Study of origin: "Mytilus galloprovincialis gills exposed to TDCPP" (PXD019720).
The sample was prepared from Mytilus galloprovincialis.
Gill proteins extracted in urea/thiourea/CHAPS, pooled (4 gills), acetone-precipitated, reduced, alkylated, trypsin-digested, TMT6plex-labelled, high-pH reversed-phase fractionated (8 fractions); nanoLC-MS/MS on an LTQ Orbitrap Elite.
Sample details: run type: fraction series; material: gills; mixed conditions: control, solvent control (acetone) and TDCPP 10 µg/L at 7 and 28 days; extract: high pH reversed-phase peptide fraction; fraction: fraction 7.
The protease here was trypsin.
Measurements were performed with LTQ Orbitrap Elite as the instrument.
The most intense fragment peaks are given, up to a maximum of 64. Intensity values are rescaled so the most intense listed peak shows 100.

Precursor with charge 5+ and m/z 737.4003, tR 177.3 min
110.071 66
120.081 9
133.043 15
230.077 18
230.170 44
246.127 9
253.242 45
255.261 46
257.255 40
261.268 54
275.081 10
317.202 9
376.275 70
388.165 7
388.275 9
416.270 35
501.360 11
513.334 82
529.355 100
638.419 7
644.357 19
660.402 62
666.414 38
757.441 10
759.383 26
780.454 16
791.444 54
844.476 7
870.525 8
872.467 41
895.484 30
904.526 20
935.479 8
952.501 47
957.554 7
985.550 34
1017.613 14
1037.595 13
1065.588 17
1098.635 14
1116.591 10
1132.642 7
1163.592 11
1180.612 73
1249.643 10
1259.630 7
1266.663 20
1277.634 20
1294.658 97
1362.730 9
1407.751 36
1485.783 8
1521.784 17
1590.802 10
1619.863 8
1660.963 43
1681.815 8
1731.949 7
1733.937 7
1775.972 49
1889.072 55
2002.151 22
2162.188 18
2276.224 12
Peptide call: (tmt)-SVLHNDGLDNINC(cam)LLDGNK(tmt)DLIMFHK(tmt)
Probability correct: 0.99
Also possible: nothing close
Calculated mass: 3681.9580 Da
Explained intensity: 76%
Cleavages seen: 23 of 25
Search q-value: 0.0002
Residues the ladder does not order: G17-K19
Ion assignments: 376.275 y(1) | 513.334 y(2) | 660.402 y(3) | 791.444 y(4) | 904.526 y(5) | 1017.613 y(6) | 1132.642 y(7) | 1660.963 y(10) | 1775.972 y(11) | 1889.072 y(12) | 2002.151 y(13) | 2162.188 y(14) | 2276.224 y(15) | 317.202 b(1) | 416.270 b(2) | 529.355 b(3) | 666.414 b(4) | 780.454 b(5) | 895.484 b(6) | 952.501 b(7) | 1065.588 b(8) | 1180.612 b(9) | 1294.658 b(10) | 1407.751 b(11) | 1521.784 b(12) | 1681.815 b(13) | 935.479 b(7)-NH3 | 1163.592 b(9)-NH3 | 1277.634 b(10)-NH3 | 388.275 a(2) | 501.360 a(3) | 638.419 a(4) | 1037.595 a(8) | 1266.663 a(10) | 230.077 int(ND) | 275.081 int(NC(cam)) | 388.165 int(INC(cam)) | 644.357 int(DGNK(tmt)) | 110.071 imm H | 120.081 imm F | 133.043 imm C(cam) | 230.170 tag ion